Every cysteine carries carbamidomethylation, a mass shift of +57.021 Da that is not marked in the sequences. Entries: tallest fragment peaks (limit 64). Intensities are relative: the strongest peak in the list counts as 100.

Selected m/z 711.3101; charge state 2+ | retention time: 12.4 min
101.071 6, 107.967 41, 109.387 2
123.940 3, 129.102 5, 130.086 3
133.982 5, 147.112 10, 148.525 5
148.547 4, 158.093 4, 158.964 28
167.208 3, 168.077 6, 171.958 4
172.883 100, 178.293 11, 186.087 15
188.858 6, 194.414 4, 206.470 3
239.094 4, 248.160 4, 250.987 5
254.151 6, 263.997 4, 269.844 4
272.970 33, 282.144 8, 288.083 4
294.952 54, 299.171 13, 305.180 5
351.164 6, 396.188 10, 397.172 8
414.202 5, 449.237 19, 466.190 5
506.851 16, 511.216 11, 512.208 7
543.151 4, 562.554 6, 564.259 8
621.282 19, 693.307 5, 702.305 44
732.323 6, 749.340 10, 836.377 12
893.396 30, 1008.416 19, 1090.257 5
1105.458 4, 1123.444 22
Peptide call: QGLDDGSQGDGSGTK
Match confidence: 99%
PTMs: none | Molecular formula: C54H88N18O27 | Precursor mass error: -0.7 ppm | Share of listed intensity explained: 45% | Bond coverage: 12 of 14 | Order not fixed by the main ion series: Q1-G2, G11-S12
Peak labels:
precursor-H2O^2+	702.305
y10	893.396
y12	1123.444
y7	621.282
y11	1008.416
y5	449.237
b2	186.087
b3	299.171
y9	836.377
b5-H2O	511.216
y1	147.112
b4-H2O	396.188
y8	749.340
b4-NH3	397.172
b3-NH3	282.144
y6	564.259
b5-NH3	512.208
y8-NH3	732.323
a1	101.071
b2-H2O	168.077
y3	305.180
y1-H2O	129.102
b4	414.202
a2	158.093
y2	248.160
int DDG	288.083
y1-NH3	130.086

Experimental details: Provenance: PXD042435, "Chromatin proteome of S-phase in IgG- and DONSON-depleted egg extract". Sample origin: Xenopus laevis. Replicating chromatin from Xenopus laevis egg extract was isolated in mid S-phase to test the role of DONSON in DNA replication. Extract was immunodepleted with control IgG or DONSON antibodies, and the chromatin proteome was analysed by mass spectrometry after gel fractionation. Chromatin isolated, run 1 cm on 5-20% gradient gel, cut into 10 bands, in-gel trypsin digestion, nano LC-MS/MS 30 min gradient on Orbitrap Fusion Lumos, data-dependent acquisition. The sample: material: egg extract replicating chromatin; fraction: band 03. Proteins were subjected to digestion with trypsin. Instrument of acquisition: Orbitrap Fusion Lumos.